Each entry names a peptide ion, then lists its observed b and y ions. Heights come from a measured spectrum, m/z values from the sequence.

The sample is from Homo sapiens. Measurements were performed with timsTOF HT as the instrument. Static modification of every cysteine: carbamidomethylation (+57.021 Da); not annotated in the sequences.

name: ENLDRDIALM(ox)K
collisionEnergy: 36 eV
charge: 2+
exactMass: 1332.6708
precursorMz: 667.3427
peaks:
  294.15: 845  # y2
  407.23: 640  # y3
  478.27: 819  # y4
  591.35: 743  # y5
  743.33: 577  # b6
  856.42: 500  # b7
  927.45: 768  # b8
  977.51: 999  # y8
  1040.54: 589  # b9

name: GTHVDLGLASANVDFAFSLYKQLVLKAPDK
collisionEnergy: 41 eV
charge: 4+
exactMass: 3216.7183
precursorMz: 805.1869
peaks:
  430.23: 784  # y4
  510.23: 847  # b5
  623.31: 493  # b6
  671.41: 936  # y6
  680.34: 999  # b7
  770.48: 480  # y7
  793.42: 417  # b8
  951.49: 316  # b10
  992.05: 493  # y17^2
  1041.59: 392  # y18^2
  1136.57: 519  # b12
  1302.78: 847  # y11
  1415.86: 797  # y12

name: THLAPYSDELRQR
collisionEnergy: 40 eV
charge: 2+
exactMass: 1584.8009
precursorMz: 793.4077
peaks:
  239.11: 630  # b2
  303.18: 337  # y2
  352.20: 706  # b3
  423.24: 749  # b4
  572.36: 565  # y4
  701.41: 847  # y5
  816.43: 402  # y6
  885.41: 445  # b8
  903.46: 510  # y7
  1066.53: 749  # y8
  1163.58: 999  # y9
  1234.62: 337  # y10

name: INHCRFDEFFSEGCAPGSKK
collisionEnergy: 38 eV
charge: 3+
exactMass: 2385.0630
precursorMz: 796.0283
peaks:
  365.19: 304  # b3
  402.71: 986  # y8^2
  419.26: 337  # y4
  472.21: 284  # b7^2
  510.74: 344  # y10^2
  516.31: 199  # y5
  525.22: 179  # b4
  536.74: 212  # b8^2
  587.35: 463  # y6
  610.27: 410  # b9^2
  683.80: 337  # b10^2
  727.32: 509  # b11^2
  747.38: 457  # y7
  791.84: 675  # b12^2
  804.40: 675  # y8
  820.35: 450  # b13^2
  900.37: 404  # b14^2
  931.43: 503  # y16^2
  933.45: 291  # y9
  943.42: 192  # b7
  1011.45: 437  # y17^2
  1020.48: 165  # y10
  1072.46: 205  # b8
  1079.98: 999  # y18^2
  1120.49: 258  # b19^2
  1137.00: 218  # y19^2
  1167.55: 265  # y11
  1219.53: 179  # b9
  1314.61: 218  # y12
  1443.66: 318  # y13

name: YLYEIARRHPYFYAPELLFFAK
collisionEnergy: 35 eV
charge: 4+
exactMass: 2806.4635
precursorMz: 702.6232
peaks:
  218.15: 276  # y2
  277.15: 289  # b2
  365.22: 255  # y3
  440.22: 385  # b3
  482.78: 644  # y8^2
  512.29: 322  # y4
  533.30: 364  # b8^2
  569.26: 184  # b4
  601.83: 585  # b9^2
  625.37: 259  # y5
  650.35: 272  # b10^2
  731.88: 414  # b11^2
  738.45: 410  # y6
  805.42: 477  # b12^2
  867.50: 313  # y7
  886.95: 209  # b13^2
  909.48: 297  # b7
  922.47: 999  # b14^2
  950.00: 510  # y15^2
  964.55: 176  # y8
  1035.52: 368  # b16^2
  1035.59: 180  # y9
  1092.06: 330  # b17^2
  1148.60: 226  # b18^2

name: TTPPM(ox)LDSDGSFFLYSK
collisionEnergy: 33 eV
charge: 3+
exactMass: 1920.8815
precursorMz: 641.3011
peaks:
  234.14: 253  # y2
  397.21: 275  # y3
  402.72: 666  # y6^2
  510.29: 362  # y4
  544.24: 319  # b5
  657.36: 999  # y5
  772.35: 500  # b7
  804.43: 319  # y6
  811.87: 746  # y14^2
  860.40: 789  # y15^2
  891.46: 311  # y7
  948.48: 623  # y8
  1031.44: 239  # b10
  1063.51: 224  # y9
  1150.54: 326  # y10
  1265.54: 326  # b12
  1265.57: 268  # y11